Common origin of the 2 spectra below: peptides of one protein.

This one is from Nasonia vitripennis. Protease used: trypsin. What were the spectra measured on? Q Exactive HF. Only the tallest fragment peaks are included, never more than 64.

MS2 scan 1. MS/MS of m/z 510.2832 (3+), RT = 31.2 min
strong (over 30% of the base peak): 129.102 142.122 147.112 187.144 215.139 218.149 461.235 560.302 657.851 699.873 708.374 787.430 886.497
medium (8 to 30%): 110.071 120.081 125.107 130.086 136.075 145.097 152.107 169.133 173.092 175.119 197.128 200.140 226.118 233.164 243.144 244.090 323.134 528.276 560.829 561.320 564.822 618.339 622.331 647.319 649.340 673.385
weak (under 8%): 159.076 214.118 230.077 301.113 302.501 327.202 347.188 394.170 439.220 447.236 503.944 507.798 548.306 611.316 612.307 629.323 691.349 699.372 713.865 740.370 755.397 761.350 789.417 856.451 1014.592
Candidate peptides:
- LTADNKVNIVNEAK [high, 99%]
Fragment ions: y1-H2O 129.102, y1-NH3 130.086, internal TA-CO 145.097, y1 147.112, internal TA 173.092, a2 187.144, b2-H2O 197.128, y2-H2O 200.140, internal VN 214.118, b2 215.139, y2 218.149, internal DN 230.077, internal NK 243.144, internal NE 244.090, internal ADN 301.113, internal VNI 327.202, y3 347.188, y4 461.235, y9++ 507.798, y5 560.302, y10++ 564.822, y11++ 622.331, y12-NH3++ 649.340, y12++ 657.851, y6 673.385, y13-H2O++ 699.372, y13++ 708.374, y7 787.430, b8 856.451, y8 886.497, y9 1014.592

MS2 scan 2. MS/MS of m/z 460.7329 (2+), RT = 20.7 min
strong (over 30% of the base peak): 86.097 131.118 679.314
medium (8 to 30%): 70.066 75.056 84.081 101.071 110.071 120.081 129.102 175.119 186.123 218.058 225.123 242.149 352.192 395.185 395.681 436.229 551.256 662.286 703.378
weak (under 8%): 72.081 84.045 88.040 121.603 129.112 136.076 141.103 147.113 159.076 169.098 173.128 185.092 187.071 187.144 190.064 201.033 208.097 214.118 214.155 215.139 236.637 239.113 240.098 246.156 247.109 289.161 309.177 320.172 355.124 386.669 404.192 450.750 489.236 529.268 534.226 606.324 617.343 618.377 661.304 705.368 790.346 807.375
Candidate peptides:
- LQQDFNR [high, 99%]
Fragment ions: Q-NH3 immonium 84.045, L/I immonium 86.097, D immonium 88.040, Q immonium 101.071, F immonium 120.081, R immonium 129.112, y1 175.119, a2 214.155, b2-NH3 225.123, b2 242.149, y2 289.161, y6-H2O++ 395.185, y6++ 404.192, y3 436.229, y4-NH3 534.226, y4 551.256, y5-H2O 661.304, y5-NH3 662.286, y5 679.314, y6-NH3 790.346, y6 807.375

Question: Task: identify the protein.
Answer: Uncharacterized protein (A0A7M6UDT2).

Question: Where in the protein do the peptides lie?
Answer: LQQDFNR (563-569), LTADNKVNIVNEAK (584-597).

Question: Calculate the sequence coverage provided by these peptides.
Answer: Covered residues: 21/770 (3%).